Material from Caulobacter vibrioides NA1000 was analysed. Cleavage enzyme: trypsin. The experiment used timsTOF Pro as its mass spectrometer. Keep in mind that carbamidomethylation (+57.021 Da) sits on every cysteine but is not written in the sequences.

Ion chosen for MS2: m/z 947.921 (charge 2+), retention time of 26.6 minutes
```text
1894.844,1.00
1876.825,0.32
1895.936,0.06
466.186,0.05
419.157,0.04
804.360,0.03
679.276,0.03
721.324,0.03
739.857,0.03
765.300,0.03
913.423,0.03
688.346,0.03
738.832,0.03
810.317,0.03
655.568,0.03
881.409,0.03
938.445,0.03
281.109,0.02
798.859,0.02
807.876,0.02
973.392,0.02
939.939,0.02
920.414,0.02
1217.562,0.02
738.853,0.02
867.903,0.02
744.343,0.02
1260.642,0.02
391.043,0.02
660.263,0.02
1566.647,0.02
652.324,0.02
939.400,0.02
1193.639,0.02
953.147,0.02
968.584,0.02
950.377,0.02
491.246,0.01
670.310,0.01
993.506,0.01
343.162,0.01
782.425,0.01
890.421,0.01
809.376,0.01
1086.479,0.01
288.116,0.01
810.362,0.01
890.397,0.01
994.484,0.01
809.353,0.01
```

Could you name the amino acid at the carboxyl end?
D (aspartate).

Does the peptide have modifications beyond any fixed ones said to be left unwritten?
No modifications to list.

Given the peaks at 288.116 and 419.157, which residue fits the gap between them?
Subtraction gives 131.041, which matches the residue mass of methionine (M) (131.040).

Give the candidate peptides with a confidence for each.
ETGMPHGVIAHSPDGQFD, probability 99%

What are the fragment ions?
466.186 -> y4 | 419.157 -> b4 | 804.360 -> y15^2 | 765.300 -> y7 | 738.832 -> y14^2 | 881.409 -> b17^2 | 281.109 -> y2 | 798.859 -> b16-H2O^2 | 973.392 -> y9 | 1217.562 -> b12 | 660.263 -> y6-H2O | 939.400 -> p-NH3^2 | 1086.479 -> y10 | 288.116 -> b3 | 810.362 -> b8 iso1 | 809.353 -> b8

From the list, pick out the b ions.
b3, b4, b8, b12 and b17.

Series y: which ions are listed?
y2, y4, y7, y9, y10, y14 and y15.

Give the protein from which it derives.
Carbamoyl phosphate synthase small chain (carA, Q9A4J7), residues 134 to 151.